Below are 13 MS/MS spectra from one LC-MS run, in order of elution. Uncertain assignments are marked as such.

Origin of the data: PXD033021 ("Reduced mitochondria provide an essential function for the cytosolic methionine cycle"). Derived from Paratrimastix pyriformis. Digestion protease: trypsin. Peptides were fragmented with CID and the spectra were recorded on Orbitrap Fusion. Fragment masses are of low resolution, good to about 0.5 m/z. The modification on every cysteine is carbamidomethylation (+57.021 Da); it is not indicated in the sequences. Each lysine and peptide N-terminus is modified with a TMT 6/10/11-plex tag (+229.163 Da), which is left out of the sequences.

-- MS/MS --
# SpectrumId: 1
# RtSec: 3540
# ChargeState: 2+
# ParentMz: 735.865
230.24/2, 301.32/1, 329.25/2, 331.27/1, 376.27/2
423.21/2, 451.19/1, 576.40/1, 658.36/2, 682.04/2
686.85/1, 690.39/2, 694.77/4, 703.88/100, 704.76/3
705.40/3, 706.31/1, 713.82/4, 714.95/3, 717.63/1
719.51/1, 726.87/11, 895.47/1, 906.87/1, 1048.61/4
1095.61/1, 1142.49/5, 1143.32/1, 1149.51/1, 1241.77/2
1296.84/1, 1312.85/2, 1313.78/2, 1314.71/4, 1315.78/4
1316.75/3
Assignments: 423.21 -> y3 +TFR; 1142.49 -> y11; 329.25 -> b1 +V; 1048.61 -> b9; 1149.51 -> b10 +T; 726.87 -> precursor-H2O(2+); 1143.32 -> y11 M+1
Match: VGSGGCTAETFR (confidence 70%)

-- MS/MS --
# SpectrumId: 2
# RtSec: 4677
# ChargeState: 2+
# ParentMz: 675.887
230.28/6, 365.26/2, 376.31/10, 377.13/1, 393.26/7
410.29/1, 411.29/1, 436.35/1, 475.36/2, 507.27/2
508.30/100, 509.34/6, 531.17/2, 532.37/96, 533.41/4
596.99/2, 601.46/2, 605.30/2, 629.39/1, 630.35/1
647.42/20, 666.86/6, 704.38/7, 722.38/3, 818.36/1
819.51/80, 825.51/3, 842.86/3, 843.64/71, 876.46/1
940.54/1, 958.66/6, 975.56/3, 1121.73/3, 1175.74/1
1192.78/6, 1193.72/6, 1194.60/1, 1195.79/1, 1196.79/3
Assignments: 376.31 -> y1 +K; 475.36 -> y2 +V; 532.37 -> y3 +G; 647.42 -> y4 +N[+0.9840]; 843.64 -> y6 +PV; 958.66 -> y7 +D; 393.26 -> b1 +Y; 508.30 -> b2 +D; 605.30 -> b3 +P; 704.38 -> b4 +V; 819.51 -> b5 +N[+0.9840]; 876.46 -> b6 +G; 975.56 -> b7 +V; 825.51 -> y6-H2O; 940.54 -> y7-H2O; 365.26 -> a1; 666.86 -> precursor-H2O(2+); 377.13 -> y1 M+1; 509.34 -> b2 M+1; 533.41 -> y3 M+1
Match: YDPVN[+0.9840]GVK (confidence 99%)
Mods: deamidation on N5 | Cleavages seen: 7 of 7

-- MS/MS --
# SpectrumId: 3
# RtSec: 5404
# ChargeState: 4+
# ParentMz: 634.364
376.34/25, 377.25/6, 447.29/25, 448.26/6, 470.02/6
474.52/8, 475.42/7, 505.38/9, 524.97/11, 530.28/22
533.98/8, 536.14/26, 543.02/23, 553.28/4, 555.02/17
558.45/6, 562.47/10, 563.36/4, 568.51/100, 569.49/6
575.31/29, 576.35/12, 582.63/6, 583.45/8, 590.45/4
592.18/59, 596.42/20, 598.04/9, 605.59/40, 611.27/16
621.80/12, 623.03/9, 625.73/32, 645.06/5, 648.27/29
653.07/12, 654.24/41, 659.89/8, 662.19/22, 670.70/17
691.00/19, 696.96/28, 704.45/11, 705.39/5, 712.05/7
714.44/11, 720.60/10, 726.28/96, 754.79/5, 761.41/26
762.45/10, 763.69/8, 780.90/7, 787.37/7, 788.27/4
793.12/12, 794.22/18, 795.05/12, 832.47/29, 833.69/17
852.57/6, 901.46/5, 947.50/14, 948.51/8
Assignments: 376.34 -> y1 +K; 447.29 -> y2 +A; 575.31 -> y3 +Q; 704.45 -> y4 +E; 761.41 -> y5 +G; 832.47 -> y6 +A; 947.50 -> y7 +N[+0.9840]; 543.02 -> y8(2+) +H; 505.38 -> b5(2+); 555.02 -> b6(2+) +V; 605.59 -> b7(2+) +T; 662.19 -> b8(2+) +I; 726.28 -> b9(2+) +Q; 568.51 -> b11(3+) +HN[+0.9840]; 592.18 -> b12(3+) +A; 653.07 -> b8-H2O(2+); 377.25 -> y1 M+1; 448.26 -> y2 M+1; 576.35 -> y3 M+1; 705.39 -> y4 M+1; 762.45 -> y5 M+1; 948.51 -> y7 M+1
Match: KFGFAVTIQHN[+0.9840]AGEQAK (confidence 75%) / KFGFAVTIQHNAGEQ[+0.9840]AK (confidence 15%) / KFGFAVTIQ[+0.9840]HNAGEQAK (confidence 5%)

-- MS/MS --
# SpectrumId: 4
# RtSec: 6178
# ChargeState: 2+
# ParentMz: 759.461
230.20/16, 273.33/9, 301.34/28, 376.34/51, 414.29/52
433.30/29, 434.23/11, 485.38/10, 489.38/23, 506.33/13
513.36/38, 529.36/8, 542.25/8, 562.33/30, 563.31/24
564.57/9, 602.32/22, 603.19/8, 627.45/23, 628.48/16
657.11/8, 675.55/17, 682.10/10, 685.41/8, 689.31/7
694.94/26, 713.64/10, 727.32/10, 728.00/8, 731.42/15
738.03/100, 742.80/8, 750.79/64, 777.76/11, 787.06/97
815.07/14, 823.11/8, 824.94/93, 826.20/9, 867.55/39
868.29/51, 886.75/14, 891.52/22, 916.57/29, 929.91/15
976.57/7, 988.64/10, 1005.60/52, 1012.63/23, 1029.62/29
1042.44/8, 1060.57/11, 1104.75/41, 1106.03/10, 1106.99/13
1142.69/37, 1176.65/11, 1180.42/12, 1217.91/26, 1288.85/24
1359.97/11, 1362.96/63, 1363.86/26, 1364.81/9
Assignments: 376.34 -> y1 +K; 489.38 -> y2 +L; 731.42 -> y4 +EL; 891.52 -> y5 +C; 1005.60 -> y6 +N; 1104.75 -> y7 +V; 1217.91 -> y8 +L; 301.34 -> b1 +A; 414.29 -> b2 +L; 513.36 -> b3 +V; 627.45 -> b4 +N; 916.57 -> b6 +CE; 1029.62 -> b7 +L; 1142.69 -> b8 +L; 1012.63 -> b7-NH3; 273.33 -> a1; 485.38 -> a3; 750.79 -> precursor-H2O(2+)
Match: ALVNCELLK (confidence 99%)
Mods: only the fixed ones | Cleavages seen: 8 of 8

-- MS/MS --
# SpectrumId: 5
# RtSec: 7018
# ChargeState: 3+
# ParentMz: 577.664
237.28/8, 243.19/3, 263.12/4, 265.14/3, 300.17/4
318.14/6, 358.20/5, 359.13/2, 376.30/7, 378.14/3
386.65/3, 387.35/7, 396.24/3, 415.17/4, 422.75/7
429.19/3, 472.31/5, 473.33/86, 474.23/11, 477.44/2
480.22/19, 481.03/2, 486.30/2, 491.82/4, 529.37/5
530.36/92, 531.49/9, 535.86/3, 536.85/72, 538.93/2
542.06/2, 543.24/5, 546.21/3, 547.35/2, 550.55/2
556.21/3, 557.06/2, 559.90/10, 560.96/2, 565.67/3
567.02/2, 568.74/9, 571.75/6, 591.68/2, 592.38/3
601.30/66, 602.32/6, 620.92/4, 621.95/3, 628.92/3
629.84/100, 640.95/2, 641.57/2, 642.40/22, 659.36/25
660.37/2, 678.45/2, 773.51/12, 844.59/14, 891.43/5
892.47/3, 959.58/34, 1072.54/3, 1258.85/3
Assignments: 376.30 -> y1 +K; 473.33 -> y2 +P; 237.28 -> y2(2+); 530.36 -> y3 +G; 659.36 -> y4 +Q[+0.9840]; 472.31 -> b2 +EI; 543.24 -> b3 +A; 642.40 -> b4 +V; 773.51 -> b5 +M; 844.59 -> b6 +A; 422.75 -> b6(2+); 959.58 -> b7 +D; 536.85 -> b8(2+) +L; 601.30 -> b9(2+) +Q[+0.9840]; 629.84 -> b10(2+) +G; 592.38 -> b9-H2O(2+); 480.22 -> b7(2+) or y7(2+); 474.23 -> y2 M+1; 531.49 -> y3 M+1; 660.37 -> y4 M+1
Match: EIAVMADLQ[+0.9840]GPK (confidence 99%)
Mods: deamidation on Q9 | Cleavages seen: 10 of 11

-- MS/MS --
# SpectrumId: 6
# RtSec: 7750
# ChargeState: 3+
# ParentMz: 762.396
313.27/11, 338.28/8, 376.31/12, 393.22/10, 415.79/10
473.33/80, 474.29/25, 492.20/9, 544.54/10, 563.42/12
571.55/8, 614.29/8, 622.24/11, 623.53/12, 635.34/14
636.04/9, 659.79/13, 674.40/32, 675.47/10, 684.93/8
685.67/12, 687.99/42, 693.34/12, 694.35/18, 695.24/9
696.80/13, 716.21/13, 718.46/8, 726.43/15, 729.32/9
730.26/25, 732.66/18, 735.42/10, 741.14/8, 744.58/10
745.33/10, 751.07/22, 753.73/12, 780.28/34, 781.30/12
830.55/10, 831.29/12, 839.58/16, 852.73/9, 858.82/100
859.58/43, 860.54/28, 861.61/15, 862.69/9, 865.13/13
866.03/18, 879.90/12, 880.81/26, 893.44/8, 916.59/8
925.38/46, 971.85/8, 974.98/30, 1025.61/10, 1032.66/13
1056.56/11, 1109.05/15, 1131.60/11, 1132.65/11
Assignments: 338.28 -> y2 +YR; 622.24 -> y5 +NAV; 780.28 -> y7 +SA; 893.44 -> y8 +L; 571.55 -> y10(2+) +TM[+15.9949]; 636.04 -> y11(2+) +E; 879.90 -> y15(2+); 674.40 -> b4; 623.53 -> b9(2+); 696.80 -> b10(2+) +M[+15.9949]; 925.38 -> b15(2+); 974.98 -> b16(2+) +V; 687.99 -> b10-H2O(2+); 744.58 -> b11-H2O(2+); 693.34 -> y6 or y12(2+); 675.47 -> b4 M+1; 781.30 -> y7 M+1
Match: ALLFPEDETM[+15.9949]LSANAVYR (confidence 90%)
Mods: oxidation on M10 | Cleavages seen: 10 of 17

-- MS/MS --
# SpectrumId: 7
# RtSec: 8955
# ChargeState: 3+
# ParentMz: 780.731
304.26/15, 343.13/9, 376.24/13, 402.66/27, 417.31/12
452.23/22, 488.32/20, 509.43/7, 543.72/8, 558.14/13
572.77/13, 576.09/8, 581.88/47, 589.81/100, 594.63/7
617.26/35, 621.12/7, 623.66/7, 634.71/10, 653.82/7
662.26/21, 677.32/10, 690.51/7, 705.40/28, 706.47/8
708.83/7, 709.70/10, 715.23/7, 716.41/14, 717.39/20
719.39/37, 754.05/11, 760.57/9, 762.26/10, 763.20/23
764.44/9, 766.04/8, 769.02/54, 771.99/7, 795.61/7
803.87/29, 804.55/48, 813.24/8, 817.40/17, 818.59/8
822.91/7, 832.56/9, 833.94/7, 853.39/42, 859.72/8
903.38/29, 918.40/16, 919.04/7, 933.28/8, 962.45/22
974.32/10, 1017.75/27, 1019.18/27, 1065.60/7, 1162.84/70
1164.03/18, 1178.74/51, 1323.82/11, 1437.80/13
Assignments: 304.26 -> y2 +ER; 417.31 -> y3 +L; 488.32 -> y4 +A; 617.26 -> y5 +E; 716.41 -> y6 +V; 817.40 -> y7 +T; 918.40 -> y8 +T; 1065.60 -> y9 +F; 1162.84 -> y10 +P; 581.88 -> y10(2+); 662.26 -> y11(2+) +C; 1437.80 -> y12 +N[+0.9840]; 719.39 -> y12(2+); 769.02 -> y13(2+) +V; 705.40 -> b5; 804.55 -> b6 +V; 903.38 -> b7 +V; 1178.74 -> b9 +N[+0.9840]C; 589.81 -> b9(2+); 762.26 -> b12(2+) +PFT; 813.24 -> b13(2+) +T; 962.45 -> b16(2+) +VEA; 1019.18 -> b17(2+) +L; 803.87 -> b13-H2O(2+); 853.39 -> b14-H2O(2+); 677.32 -> a5; 706.47 -> b5 M+1; 1164.03 -> y10 M+1
Match: DGGVFVVN[+0.9840]CPFTTVEALER (confidence 99%)
Mods: deamidation on N8 | Cleavages seen: 13 of 18

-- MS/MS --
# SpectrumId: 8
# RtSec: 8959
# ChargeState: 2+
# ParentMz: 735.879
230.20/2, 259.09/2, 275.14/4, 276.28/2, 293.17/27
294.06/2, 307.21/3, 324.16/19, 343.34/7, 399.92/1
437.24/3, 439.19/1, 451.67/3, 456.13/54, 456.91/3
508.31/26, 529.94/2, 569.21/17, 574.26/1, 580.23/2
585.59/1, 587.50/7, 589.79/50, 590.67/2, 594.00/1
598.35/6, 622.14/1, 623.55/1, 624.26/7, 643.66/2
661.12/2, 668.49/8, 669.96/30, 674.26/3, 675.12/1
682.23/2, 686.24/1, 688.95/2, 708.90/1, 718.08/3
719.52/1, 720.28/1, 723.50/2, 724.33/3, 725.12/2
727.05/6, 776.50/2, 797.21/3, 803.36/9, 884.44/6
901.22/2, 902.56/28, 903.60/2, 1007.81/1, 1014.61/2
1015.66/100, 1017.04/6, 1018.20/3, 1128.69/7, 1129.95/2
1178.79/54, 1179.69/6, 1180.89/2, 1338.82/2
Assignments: 293.17 -> y2 +CN; 456.13 -> y3 +Y; 569.21 -> y4 +I; 668.49 -> y5 +V; 797.21 -> y6 +E; 1128.69 -> y9 +PFS; 343.34 -> b1 +L; 587.50 -> b3 +PF; 674.26 -> b4 +S; 803.36 -> b5 +E; 902.56 -> b6 +V; 1015.66 -> b7 +I; 1178.79 -> b8 +Y; 275.14 -> y2-H2O; 727.05 -> precursor-H2O(2+); 675.12 -> b4 M+1; 903.60 -> b6 M+1; 1179.69 -> b8 M+1
Match: LPFSEVIYCN (confidence 99%)
Mods: only the fixed ones | Cleavages seen: 7 of 9

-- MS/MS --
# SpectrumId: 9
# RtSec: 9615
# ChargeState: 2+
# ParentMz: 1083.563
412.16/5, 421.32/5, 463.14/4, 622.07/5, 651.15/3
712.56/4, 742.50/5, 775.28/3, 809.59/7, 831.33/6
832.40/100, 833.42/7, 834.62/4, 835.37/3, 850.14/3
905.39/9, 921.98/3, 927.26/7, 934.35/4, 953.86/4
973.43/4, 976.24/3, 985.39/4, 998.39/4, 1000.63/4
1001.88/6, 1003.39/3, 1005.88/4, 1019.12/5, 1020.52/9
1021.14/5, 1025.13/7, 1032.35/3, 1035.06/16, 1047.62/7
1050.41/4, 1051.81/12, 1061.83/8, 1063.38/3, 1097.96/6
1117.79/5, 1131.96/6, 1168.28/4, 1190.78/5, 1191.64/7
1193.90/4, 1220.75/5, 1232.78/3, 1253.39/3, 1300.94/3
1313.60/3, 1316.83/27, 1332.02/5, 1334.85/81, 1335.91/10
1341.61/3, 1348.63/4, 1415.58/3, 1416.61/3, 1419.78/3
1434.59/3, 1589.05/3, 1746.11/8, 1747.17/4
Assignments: 421.32 -> y4; 832.40 -> y9; 1232.78 -> y13; 835.37 -> b5; 1334.85 -> b10; 1746.11 -> b15; 1316.83 -> b10-H2O; 833.42 -> y9 M+1; 1335.91 -> b10 M+1; 1747.17 -> b15 M+1
Match: TEDFIVEASIPSGGIPAAY (confidence 75%)

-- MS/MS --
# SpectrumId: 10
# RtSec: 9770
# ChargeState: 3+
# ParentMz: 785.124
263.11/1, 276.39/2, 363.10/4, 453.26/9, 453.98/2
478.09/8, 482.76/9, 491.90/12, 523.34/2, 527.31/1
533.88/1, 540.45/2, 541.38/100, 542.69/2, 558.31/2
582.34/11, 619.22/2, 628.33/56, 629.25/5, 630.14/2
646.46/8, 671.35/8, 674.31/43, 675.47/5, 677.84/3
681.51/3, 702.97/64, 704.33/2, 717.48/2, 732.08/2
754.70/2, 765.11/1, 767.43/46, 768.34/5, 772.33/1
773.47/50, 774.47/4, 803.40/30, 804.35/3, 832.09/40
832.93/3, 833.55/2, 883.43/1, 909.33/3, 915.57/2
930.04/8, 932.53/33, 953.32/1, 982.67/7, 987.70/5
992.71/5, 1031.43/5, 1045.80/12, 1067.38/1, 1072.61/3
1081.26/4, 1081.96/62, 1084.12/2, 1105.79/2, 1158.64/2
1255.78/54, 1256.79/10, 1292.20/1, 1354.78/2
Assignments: none
Match: none found

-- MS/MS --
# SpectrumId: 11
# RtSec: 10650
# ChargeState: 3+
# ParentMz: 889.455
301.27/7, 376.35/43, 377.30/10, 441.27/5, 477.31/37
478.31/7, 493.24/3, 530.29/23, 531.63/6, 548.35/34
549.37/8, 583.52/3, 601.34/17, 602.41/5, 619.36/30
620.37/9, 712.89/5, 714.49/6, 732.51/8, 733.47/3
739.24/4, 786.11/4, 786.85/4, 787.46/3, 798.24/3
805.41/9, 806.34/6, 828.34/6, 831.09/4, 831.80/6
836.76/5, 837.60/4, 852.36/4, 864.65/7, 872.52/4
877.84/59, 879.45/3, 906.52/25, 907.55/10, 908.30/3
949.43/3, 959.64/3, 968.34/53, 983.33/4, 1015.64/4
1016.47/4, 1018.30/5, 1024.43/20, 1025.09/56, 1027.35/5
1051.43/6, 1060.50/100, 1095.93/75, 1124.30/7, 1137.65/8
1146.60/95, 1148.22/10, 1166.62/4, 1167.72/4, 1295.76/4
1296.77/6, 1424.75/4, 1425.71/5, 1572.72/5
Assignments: 376.35 -> y1 +K; 477.31 -> y2 +T; 548.35 -> y3 +A; 619.36 -> y4 +A; 732.51 -> y5 +L; 879.45 -> y6 +F; 301.27 -> b1 +A; 805.41 -> b5; 906.52 -> b6 +T; 1166.62 -> b8 +PY; 1295.76 -> b9 +Q[+0.9840]; 1424.75 -> b10 +E; 712.89 -> b10(2+); 968.34 -> b14(2+); 1024.43 -> b15(2+) +L; 1095.93 -> b17(2+) +AA; 530.29 -> y3-H2O; 601.34 -> y4-H2O; 714.49 -> y5-H2O; 787.46 -> b5-H2O; 1015.64 -> b15-H2O(2+); 377.30 -> y1 M+1; 478.31 -> y2 M+1; 549.37 -> y3 M+1; 620.37 -> y4 M+1; 733.47 -> y5 M+1; 806.34 -> b5 M+1; 907.55 -> b6 M+1
Match: APFEMTPYQ[+0.9840]EFTDFLAATK (confidence 95%)
Mods: deamidation on Q9 | Cleavages seen: 12 of 18

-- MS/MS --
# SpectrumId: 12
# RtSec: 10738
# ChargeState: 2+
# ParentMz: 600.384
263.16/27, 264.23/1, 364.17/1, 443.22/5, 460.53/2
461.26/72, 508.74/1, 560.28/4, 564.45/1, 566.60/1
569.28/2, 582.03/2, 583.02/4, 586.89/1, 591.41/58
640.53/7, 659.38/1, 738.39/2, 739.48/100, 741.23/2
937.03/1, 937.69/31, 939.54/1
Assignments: 263.16 -> y2 +PF; 364.17 -> y3 +T; 461.26 -> y4 +P; 560.28 -> y5 +V; 640.53 -> b4; 739.48 -> b5 +V; 937.69 -> b7 +PT; 443.22 -> y4-H2O; 591.41 -> precursor-H2O(2+)
Match: LILAVPTPF (confidence 99%)
Mods: only the fixed ones | Cleavages seen: 4 of 8

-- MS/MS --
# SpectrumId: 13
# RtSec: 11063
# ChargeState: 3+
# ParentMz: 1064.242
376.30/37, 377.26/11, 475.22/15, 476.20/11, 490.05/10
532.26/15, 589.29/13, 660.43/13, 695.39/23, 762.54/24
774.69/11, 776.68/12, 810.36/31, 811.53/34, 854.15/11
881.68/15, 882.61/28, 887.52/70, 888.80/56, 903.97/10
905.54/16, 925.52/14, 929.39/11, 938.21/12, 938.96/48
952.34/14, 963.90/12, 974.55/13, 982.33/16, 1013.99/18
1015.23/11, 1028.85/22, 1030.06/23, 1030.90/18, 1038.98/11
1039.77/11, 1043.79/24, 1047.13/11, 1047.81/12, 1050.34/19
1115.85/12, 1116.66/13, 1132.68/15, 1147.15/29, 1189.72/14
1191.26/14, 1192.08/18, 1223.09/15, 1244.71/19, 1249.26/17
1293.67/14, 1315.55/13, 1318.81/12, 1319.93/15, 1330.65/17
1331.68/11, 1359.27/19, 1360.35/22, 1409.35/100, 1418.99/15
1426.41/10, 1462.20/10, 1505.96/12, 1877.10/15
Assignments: 376.30 -> y1 +K; 475.22 -> y2 +V; 532.26 -> y3 +G; 695.39 -> y4 +Y; 810.36 -> y5 +D; 881.68 -> y6 +A; 1030.06 -> y17(2+); 589.29 -> b3 +LFV; 660.43 -> b4 +A; 888.80 -> b6 +N[+0.9840]L; 1132.68 -> b8 +PF; 1318.81 -> b10 +SV; 882.61 -> b14(2+); 1877.10 -> b15 +L; 938.96 -> b15(2+); 974.55 -> b16(2+) +A; 1038.98 -> b17(2+) +Q; 1191.26 -> b20(2+) +SFA; 1330.65 -> b22(2+) +DY; 1115.85 -> y8 or b8-NH3; 377.26 -> y1 M+1
Match: LFVAN[+0.9840]LPFSVTSEQLAQSFADYGVK (confidence 40%) / LFVANLPFSVTSEQ[+0.9840]LAQSFADYGVK (confidence 20%)